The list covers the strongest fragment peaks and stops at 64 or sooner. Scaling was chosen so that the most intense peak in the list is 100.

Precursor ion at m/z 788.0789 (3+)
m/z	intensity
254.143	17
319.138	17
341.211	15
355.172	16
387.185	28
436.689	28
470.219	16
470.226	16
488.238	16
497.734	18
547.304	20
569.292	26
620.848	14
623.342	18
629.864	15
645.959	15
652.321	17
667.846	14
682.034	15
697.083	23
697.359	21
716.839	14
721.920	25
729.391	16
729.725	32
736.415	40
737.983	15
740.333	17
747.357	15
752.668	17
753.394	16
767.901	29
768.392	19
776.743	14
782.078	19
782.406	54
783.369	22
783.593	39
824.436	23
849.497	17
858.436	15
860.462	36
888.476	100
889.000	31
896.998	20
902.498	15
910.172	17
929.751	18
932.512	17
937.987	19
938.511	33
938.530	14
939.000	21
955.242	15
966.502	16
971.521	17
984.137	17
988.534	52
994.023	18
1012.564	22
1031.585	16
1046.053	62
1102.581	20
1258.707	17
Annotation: 387.19 (b4); 470.23 (b5-H2O); 488.24 (b5); 569.29 (b6-H2O); 623.34 (y5); 697.36 (b8-H2O); 736.42 (y6); 767.90 (y13++); 782.08 (parent-H2O+++); 782.41 (parent-NH3+++); 824.44 (y14++); 849.50 (y7); 888.48 (y16++); 937.99 (y17++); 988.53 (y18++); 1012.56 (y8); 1046.05 (y19++); 1102.58 (y20++)
Candidates, best first: {"ASIDTVGALGDHNVYLLYEIAK": 0.99}
Calculated monoisotopic mass: 2361.2216 Da | Mass error: -2.9 ppm | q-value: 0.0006 | From protein: VWFA domain-containing protein (NEF87_004999, A0ABY6HYV6) | Stretches of unproven order: A1-S2, G7-A8, G10-V14, Y18-K22

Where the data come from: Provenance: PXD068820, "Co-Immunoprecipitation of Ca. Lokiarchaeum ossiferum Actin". The analysed material came from Candidatus Lokiarchaeum ossiferum. Experimental condition: material: formaldehyde-crosslinked cell lysate; treatment: anti-Lokiactin antibody pull-down; extract: immunoprecipitation, on-bead digest. Proteins were digested with trypsin. Spectra from timsTOF HT.